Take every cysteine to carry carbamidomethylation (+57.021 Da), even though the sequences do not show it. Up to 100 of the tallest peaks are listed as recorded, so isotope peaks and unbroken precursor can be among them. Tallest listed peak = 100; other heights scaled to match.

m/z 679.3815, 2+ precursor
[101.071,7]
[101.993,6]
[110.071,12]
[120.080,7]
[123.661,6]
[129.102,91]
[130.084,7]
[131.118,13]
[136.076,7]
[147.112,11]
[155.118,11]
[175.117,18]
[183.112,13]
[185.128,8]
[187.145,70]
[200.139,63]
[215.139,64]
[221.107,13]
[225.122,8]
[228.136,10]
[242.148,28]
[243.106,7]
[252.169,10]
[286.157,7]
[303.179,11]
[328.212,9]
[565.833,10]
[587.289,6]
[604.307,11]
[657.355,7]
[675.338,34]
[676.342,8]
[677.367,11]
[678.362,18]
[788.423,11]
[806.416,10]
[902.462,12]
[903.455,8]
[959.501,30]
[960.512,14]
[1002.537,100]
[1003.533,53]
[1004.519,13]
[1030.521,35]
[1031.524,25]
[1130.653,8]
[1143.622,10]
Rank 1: TLIAGNIATAEGAR - very likely, 90%; or NIKPVEQNFLR - long shot, 5%
The evidence is split between these peptides.
PTMs: none | Molecular formula: C57H100N18O20 | Monoisotopic mass: 1356.7361 Da | Mass error: +9.1 ppm | Matched intensity: 42% | Backbone bonds with an ion: 9 of 13 | Neutral mass: 1356.748 Da | Order not fixed by the main ion series: T1-L2, T9-E11, G12-A13
Annotated peaks, taking the likeliest candidate: {"175.117": "y1 +R", "303.179": "y3 +GA", "604.307": "y6 +TAE", "675.338": "y7 +A", "788.423": "y8 +I", "902.462": "y9 +N", "959.501": "y10 +G", "1030.521": "y11 +A", "1143.622": "y12 +I", "215.139": "b2 +TL", "286.157": "y3-NH3", "587.289": "y6-NH3", "187.145": "a2", "242.148": "int(IAG)", "243.106": "int(AGN)", "676.342": "y7 iso1", "960.512": "y10 iso1", "1031.524": "y11 iso1"}

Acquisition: The study covers Streptococcus pneumoniae TIGR4 and Streptococcus pneumoniae D39. Experimental condition: strain: TIGR4; genotype: wild type; material: cell lysate; extract: size-exclusion fractions 4-5, >10 kDa, SDS-PAGE band. The digesting enzyme was trypsin. Analysis was carried out on Q Exactive HF.